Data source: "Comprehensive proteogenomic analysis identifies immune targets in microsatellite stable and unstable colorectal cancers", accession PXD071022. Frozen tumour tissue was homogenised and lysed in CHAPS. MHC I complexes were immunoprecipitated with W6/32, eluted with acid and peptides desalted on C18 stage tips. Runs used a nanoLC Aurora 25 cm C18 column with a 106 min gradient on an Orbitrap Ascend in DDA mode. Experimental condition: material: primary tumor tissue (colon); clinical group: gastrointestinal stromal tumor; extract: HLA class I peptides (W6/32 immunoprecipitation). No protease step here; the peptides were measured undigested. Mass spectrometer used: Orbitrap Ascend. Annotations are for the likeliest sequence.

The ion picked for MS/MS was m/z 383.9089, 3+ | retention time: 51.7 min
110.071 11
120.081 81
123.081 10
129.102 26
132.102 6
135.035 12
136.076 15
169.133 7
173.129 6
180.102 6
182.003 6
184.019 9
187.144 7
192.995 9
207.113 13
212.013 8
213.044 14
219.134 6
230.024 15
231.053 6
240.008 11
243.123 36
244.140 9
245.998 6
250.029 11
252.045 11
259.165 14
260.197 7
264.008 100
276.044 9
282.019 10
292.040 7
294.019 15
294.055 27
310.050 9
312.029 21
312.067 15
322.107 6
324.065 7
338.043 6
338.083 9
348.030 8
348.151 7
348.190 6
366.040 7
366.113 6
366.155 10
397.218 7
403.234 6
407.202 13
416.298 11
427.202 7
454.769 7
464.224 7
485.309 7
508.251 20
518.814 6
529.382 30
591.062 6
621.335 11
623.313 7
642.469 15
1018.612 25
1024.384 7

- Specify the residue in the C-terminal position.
  Residue: leucine or isoleucine (L/I).

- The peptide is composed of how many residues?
  Its length is 9 residues.

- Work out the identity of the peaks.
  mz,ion
132.102,y1 +L
260.197,y2 +K
416.298,y3 +R
529.382,y4 +I
642.469,y5 +L
244.140,b2 +RS
407.202,b3 +Y
508.251,b4 +T
621.335,b5 +L
1018.612,b8 +IRK
136.076,imm. Y

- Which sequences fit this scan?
  RSYTLIRKL, 0.99

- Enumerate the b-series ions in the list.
  b2, b3, b4, b5 and b8.

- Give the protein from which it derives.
  WD repeat and SOCS box-containing protein 2 (WSB2, Q9NYS7), residues 227 to 235.

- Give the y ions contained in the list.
  y1, y2, y3, y4 and y5.

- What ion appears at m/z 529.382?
  You are looking at y4 at m/z 529.382, which corresponds to the last 4 residues (IRKL), charge 1+.